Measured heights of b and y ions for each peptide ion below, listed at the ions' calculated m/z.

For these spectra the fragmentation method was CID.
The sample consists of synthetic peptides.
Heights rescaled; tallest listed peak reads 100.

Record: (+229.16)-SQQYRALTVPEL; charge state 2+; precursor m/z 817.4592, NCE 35
317.202 : 2 [b1], 358.197 : 20 [y3], 445.261 : 3 [b2], 449.771 : 1 [y8++]
457.266 : 4 [y4], 482.264 : 2 [b6++], 531.303 : 2 [y9++], 538.806 : 8 [b7++]
558.313 : 5 [y5], 573.319 : 7 [b3], 589.330 : 43 [b8++], 638.864 : 55 [b9++]
659.362 : 18 [y11++], 671.397 : 45 [y6], 687.391 : 27 [b10++], 736.383 : 5 [b4]
742.435 : 5 [y7], 751.912 : 100 [b11++], 892.484 : 3 [b5], 898.536 : 3 [y8]
963.521 : 2 [b6], 1061.599 : 5 [y9], 1076.605 : 6 [b7], 1177.653 : 8 [b8]
1189.658 : 3 [y10], 1276.721 : 44 [b9], 1317.716 : 2 [y11]

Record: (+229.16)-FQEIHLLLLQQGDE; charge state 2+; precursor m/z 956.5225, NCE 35
320.109 : 1 [y3], 377.239 : 3 [b1], 448.167 : 20 [y4], 505.297 : 11 [b2]
555.829 : 54 [b7++], 576.226 : 20 [y5], 583.314 : 3 [y10++], 612.371 : 79 [b8++]
634.340 : 26 [b3], 639.856 : 6 [y11++], 668.913 : 35 [b9++], 689.310 : 22 [y6]
704.378 : 6 [y12++], 732.942 : 63 [b10++], 747.424 : 39 [b4], 768.407 : 26 [y13++]
796.972 : 100 [b11++], 802.394 : 34 [y7], 825.482 : 61 [b12++], 882.996 : 32 [b13++]
884.483 : 46 [b5], 915.478 : 43 [y8], 997.567 : 57 [b6], 1028.562 : 20 [y9]
1110.651 : 72 [b7], 1165.621 : 21 [y10], 1223.735 : 86 [b8], 1278.705 : 10 [y11]
1336.819 : 78 [b9], 1407.748 : 5 [y12], 1464.878 : 27 [b10], 1535.806 : 2 [y13]
1592.936 : 1 [b11], 1649.958 : 1 [b12]

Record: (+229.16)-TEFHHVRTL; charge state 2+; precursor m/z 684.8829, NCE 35
233.150 : 1 [y2], 313.193 : 2 [y5++], 331.218 : 14 [b1], 372.698 : 5 [b4++]
381.722 : 2 [y6++], 389.251 : 17 [y3], 441.227 : 46 [b5++], 455.256 : 1 [y7++]
460.260 : 62 [b2], 488.319 : 22 [y4], 490.761 : 25 [b6++], 519.778 : 2 [y8++]
568.812 : 100 [b7++], 607.329 : 51 [b3], 619.336 : 39 [b8++], 625.378 : 45 [y5]
744.388 : 69 [b4], 762.437 : 35 [y6], 881.447 : 36 [b5], 909.505 : 67 [y7]
980.515 : 23 [b6], 1038.548 : 23 [y8]

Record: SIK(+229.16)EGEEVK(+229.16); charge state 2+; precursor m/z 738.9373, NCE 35
376.276 : 61 [y1], 475.344 : 61 [y2], 551.303 : 3 [b8++], 558.381 : 33 [b3]
604.387 : 36 [y3], 638.879 : 100 [y7++], 687.424 : 52 [b4], 695.421 : 13 [y8++]
733.429 : 2 [y4], 744.445 : 3 [b5], 790.451 : 66 [y5], 873.488 : 39 [b6]
919.493 : 39 [y6], 1002.531 : 66 [b7], 1101.599 : 48 [b8], 1276.751 : 3 [y7]

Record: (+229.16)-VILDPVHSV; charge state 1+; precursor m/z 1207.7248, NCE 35
442.323 : 6 [b2], 538.298 : 6 [y5], 555.407 : 8 [b3], 653.325 : 2 [y6]
670.434 : 100 [b4], 766.409 : 3 [y7], 767.486 : 5 [b5], 866.555 : 25 [b6]
879.493 : 5 [y8], 1003.614 : 24 [b7], 1090.646 : 18 [b8]

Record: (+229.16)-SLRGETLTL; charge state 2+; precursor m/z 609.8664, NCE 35
233.150 : 7 [y2], 317.202 : 15 [b1], 322.208 : 1 [b4++], 386.729 : 22 [b5++]
395.227 : 3 [y7++], 430.286 : 16 [b2], 437.253 : 17 [b6++], 447.281 : 2 [y4]
493.795 : 16 [b7++], 544.319 : 100 [b8++], 586.387 : 12 [b3], 772.451 : 3 [b5]
789.446 : 8 [y7], 873.499 : 3 [b6], 902.531 : 10 [y8], 986.583 : 12 [b7]
1087.631 : 2 [b8]

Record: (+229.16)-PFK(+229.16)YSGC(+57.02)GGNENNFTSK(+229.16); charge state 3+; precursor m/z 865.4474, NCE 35
376.276 : 21 [y1], 416.278 : 14 [b3++], 463.308 : 31 [y2], 474.291 : 6 [b2]
497.810 : 10 [b4++], 541.326 : 16 [b5++], 564.355 : 61 [y3], 569.837 : 6 [b6++]
620.312 : 1 [y9++], 649.852 : 16 [b7++], 678.363 : 11 [b8++], 706.873 : 26 [b9++]
711.424 : 49 [y4], 728.838 : 4 [y11++], 757.349 : 2 [y12++], 763.895 : 86 [b10++]
800.865 : 5 [y13++], 825.467 : 36 [y5], 828.416 : 86 [b11++], 831.549 : 14 [b3]
885.438 : 40 [b12++], 939.510 : 40 [y6], 942.459 : 100 [b13++], 994.613 : 18 [b4]
1015.993 : 56 [b14++], 1061.025 : 11 [y15++], 1066.517 : 24 [b15++], 1068.552 : 15 [y7]
1081.645 : 11 [b5], 1110.033 : 9 [b16++], 1134.560 : 6 [y16++], 1138.666 : 8 [b6]
1182.595 : 31 [y8], 1239.617 : 5 [y9], 1296.638 : 10 [y10], 1298.697 : 8 [b7]
1355.718 : 4 [b8], 1412.740 : 4 [b9], 1456.669 : 2 [y11], 1513.690 : 5 [y12]
1526.783 : 4 [b10], 1600.722 : 4 [y13], 1655.825 : 2 [b11], 1763.786 : 4 [y14]
1769.868 : 1 [b12]

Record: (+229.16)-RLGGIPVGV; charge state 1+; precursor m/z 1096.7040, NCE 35
371.229 : 12 [y4], 386.271 : 41 [b1], 484.313 : 1 [y5], 499.355 : 12 [b2]
556.377 : 10 [b3], 613.398 : 56 [b4], 711.440 : 10 [y8], 726.482 : 100 [b5]
823.535 : 12 [b6], 922.604 : 100 [b7], 979.625 : 100 [b8]

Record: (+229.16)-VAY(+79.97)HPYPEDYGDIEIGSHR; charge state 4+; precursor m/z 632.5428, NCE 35
233.458 : 2 [y6+++], 285.161 : 4 [y5++], 312.178 : 2 [y2], 349.683 : 2 [y6++]
390.686 : 6 [b4++], 399.210 : 5 [y3], 400.276 : 2 [b2], 406.225 : 5 [y7++]
439.212 : 2 [b5++], 456.231 : 40 [y4], 463.738 : 1 [y8++], 464.213 : 1 [y12+++]
492.249 : 2 [y9++], 496.564 : 2 [y13+++], 520.744 : 8 [b6++], 550.918 : 2 [y14+++]
569.270 : 2 [b7++], 569.315 : 31 [y5], 573.781 : 3 [y10++], 583.269 : 14 [y15+++]
633.792 : 2 [b8++], 643.305 : 2 [b3], 691.305 : 30 [b9++], 695.815 : 3 [y12++]
698.358 : 24 [y6], 733.644 : 1 [y18+++], 744.342 : 25 [y13++], 772.837 : 9 [b10++]
780.364 : 13 [b4], 785.017 : 3 [b18+++], 801.347 : 8 [b11++], 811.442 : 3 [y7]
825.873 : 2 [y14++], 858.861 : 100 [b12++], 874.400 : 5 [y15++], 915.403 : 22 [b13++]
979.924 : 39 [b14++], 983.490 : 1 [y9], 1036.466 : 1 [b15++], 1040.480 : 4 [b6]

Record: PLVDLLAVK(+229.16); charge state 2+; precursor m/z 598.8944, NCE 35
211.144 : 6 [b2], 310.213 : 15 [b3], 376.276 : 100 [y1], 386.778 : 2 [y5++]
425.239 : 25 [b4], 444.292 : 5 [y6++], 475.344 : 65 [y2], 493.826 : 4 [y7++]
538.324 : 24 [b5], 546.381 : 79 [y3], 550.368 : 3 [y8++], 651.408 : 30 [b6]
659.465 : 45 [y4], 722.445 : 34 [b7], 772.549 : 13 [y5], 821.513 : 26 [b8]
887.576 : 12 [y6], 986.645 : 6 [y7]